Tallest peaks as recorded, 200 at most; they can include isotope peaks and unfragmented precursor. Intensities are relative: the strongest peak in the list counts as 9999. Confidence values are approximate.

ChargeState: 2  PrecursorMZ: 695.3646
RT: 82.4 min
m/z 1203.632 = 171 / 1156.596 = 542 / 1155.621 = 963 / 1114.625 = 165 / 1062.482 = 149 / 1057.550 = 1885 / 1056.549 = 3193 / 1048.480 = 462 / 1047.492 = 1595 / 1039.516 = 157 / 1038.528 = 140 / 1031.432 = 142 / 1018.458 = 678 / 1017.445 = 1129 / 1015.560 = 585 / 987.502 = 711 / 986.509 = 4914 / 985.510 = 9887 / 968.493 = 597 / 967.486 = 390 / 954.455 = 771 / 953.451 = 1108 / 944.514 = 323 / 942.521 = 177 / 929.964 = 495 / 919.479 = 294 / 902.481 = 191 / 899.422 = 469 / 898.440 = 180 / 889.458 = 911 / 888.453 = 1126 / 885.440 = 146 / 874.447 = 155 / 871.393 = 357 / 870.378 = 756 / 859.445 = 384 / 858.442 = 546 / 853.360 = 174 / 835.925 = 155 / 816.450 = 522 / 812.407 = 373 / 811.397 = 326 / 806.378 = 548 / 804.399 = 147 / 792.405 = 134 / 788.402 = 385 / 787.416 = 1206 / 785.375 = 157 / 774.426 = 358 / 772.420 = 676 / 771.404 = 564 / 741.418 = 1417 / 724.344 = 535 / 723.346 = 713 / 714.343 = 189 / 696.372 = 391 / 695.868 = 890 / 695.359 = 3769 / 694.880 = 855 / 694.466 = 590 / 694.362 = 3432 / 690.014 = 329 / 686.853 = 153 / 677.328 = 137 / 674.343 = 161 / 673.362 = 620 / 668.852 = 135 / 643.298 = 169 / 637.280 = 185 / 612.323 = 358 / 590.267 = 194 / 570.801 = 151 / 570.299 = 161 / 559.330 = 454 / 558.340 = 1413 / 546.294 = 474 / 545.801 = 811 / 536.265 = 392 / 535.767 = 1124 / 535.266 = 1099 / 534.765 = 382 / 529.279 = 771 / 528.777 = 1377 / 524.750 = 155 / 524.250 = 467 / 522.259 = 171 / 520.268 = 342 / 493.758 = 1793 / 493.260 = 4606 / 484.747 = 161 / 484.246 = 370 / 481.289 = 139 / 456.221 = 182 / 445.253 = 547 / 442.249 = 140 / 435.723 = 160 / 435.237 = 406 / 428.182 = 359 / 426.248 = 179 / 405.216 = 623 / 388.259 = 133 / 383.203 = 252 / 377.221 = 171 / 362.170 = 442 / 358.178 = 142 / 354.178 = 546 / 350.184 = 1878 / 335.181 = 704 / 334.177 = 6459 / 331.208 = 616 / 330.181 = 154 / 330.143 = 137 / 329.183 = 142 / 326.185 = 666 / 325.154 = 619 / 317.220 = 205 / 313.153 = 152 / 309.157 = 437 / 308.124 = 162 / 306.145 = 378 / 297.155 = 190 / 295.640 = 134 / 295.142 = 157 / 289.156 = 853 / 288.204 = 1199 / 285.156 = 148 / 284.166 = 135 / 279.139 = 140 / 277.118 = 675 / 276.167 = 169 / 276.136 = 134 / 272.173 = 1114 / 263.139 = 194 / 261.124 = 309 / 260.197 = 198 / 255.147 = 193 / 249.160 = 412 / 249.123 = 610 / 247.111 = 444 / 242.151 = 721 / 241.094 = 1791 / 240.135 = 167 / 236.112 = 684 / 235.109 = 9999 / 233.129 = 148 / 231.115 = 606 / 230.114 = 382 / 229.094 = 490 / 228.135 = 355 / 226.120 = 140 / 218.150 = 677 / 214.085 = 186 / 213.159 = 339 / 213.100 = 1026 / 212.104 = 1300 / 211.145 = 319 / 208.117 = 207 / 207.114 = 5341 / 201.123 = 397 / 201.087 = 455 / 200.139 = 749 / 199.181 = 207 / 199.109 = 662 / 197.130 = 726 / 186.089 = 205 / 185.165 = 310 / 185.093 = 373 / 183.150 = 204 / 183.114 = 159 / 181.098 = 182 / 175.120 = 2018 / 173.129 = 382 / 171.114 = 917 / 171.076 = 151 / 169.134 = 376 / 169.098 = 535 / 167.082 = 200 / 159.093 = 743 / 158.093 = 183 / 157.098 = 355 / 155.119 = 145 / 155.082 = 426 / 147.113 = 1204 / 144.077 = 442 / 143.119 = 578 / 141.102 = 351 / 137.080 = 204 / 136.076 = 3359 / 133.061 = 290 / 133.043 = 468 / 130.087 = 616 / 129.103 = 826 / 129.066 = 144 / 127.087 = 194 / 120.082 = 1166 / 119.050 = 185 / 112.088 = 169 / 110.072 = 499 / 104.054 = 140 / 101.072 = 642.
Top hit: AYVAPTNDLNGVR
Estimated confidence: high
Alternatives: none
PTMs: none
Formula: C60H96N18O20
Calculated monoisotopic mass: 1388.7048 Da
Cleavages seen: 10 of 12
Precursor neutral mass: 1388.715 Da
Order not fixed by the main ion series: A1-Y2, G11-V12
Matched peaks:
112.088 R-NH3 immonium
129.103 GV-CO internal
136.076 Y immonium
137.080 Y immonium M+1
141.102 AP-CO internal
143.119 VA-CO internal
157.098 GV internal
158.093 y1-NH3
169.098 AP internal
171.114 VA internal
175.120 y1
181.098 PT-H2O internal
199.109 PT internal
200.139 LN-CO internal
207.114 a2
208.117 a2 M+1
228.135 LN internal
235.109 b2
236.112 b2 M+1
263.139 YV internal
285.156 LNG internal
295.142 PTN-H2O internal
313.153 PTN internal
331.208 y3
334.177 b3
335.181 b3 M+1
377.221 a4
405.216 b4
428.182 PTND internal
435.723 y8-H2O++
445.253 y4
484.246 y9-H2O++
484.747 y9-H2O++ M+1
493.260 y9++
493.758 y9++ M+1
520.268 y10-NH3++
528.777 y10++
529.279 y10++ M+1
558.340 y5
673.362 y6
686.853 precursor-NH3++
695.359 precursor++
787.416 y7
888.453 y8
889.458 y8 M+1
967.486 y9-H2O
968.493 y9-NH3
985.510 y9
986.509 y9 M+1
1038.528 y10-H2O
1039.516 y10-NH3
1056.549 y10
1057.550 y10 M+1
1155.621 y11

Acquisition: The sample comes from Homo sapiens. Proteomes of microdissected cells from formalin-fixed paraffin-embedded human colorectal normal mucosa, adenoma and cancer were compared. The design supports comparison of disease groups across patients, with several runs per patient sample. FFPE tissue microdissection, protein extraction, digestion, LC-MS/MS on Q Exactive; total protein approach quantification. Sample conditions: material: colorectal tissue, microdissected cells (FFPE); clinical group: cancer. Fragmentation | HCD.